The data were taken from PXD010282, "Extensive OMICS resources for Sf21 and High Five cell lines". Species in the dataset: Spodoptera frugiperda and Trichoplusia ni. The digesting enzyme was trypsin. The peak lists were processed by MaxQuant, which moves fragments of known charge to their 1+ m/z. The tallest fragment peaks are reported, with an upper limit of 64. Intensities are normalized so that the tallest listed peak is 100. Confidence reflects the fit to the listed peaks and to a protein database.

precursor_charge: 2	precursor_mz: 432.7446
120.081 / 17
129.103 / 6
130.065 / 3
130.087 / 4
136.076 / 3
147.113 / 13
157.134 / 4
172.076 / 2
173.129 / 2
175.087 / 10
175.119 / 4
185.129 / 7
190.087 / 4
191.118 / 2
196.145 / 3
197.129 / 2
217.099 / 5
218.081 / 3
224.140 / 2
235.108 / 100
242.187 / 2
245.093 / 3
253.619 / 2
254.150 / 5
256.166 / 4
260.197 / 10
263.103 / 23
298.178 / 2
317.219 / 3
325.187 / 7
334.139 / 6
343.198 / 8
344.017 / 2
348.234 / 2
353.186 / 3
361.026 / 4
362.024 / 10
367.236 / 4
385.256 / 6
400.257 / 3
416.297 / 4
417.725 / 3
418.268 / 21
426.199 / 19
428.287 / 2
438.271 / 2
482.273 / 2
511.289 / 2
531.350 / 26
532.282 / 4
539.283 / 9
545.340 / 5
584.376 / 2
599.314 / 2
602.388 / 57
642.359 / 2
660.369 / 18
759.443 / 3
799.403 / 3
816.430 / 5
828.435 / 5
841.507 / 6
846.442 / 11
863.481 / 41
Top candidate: DFALASLK (good, 95%)
Modifications: none
Calculated monoisotopic mass: 863.4753 Da
Precursor error: -0.7 ppm
Intensity explained: 57%
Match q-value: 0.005
What each peak is:
120.081 / 17 immonium F
129.103 / 6 y1-H2O
130.065 / 3 none
130.087 / 4 y1-NH3
136.076 / 3 none
147.113 / 13 y1
157.134 / 4 internal AL-CO
172.076 / 2 none
173.129 / 2 none
175.087 / 10 none
175.119 / 4 none
185.129 / 7 internal AL
190.087 / 4 none
191.118 / 2 none
196.145 / 3 none
197.129 / 2 none
217.099 / 5 none
218.081 / 3 none
224.140 / 2 none
235.108 / 100 a2
242.187 / 2 y2-H2O
245.093 / 3 b2-H2O
253.619 / 2 none
254.150 / 5 none
256.166 / 4 internal ALA
260.197 / 10 y2
263.103 / 23 b2
298.178 / 2 none
317.219 / 3 none
325.187 / 7 none
334.139 / 6 b3
343.198 / 8 internal ALAS
344.017 / 2 none
348.234 / 2 none
353.186 / 3 none
361.026 / 4 none
362.024 / 10 none
367.236 / 4 none
385.256 / 6 none
400.257 / 3 y4-H2O
416.297 / 4 none
417.725 / 3 none
418.268 / 21 y4
426.199 / 19 none
428.287 / 2 none
438.271 / 2 none
482.273 / 2 none
511.289 / 2 none
531.350 / 26 y5
532.282 / 4 none
539.283 / 9 none
545.340 / 5 none
584.376 / 2 y6-H2O
599.314 / 2 none
602.388 / 57 y6
642.359 / 2 none
660.369 / 18 none
759.443 / 3 none
799.403 / 3 none
816.430 / 5 none
828.435 / 5 none
841.507 / 6 none
846.442 / 11 none
863.481 / 41 none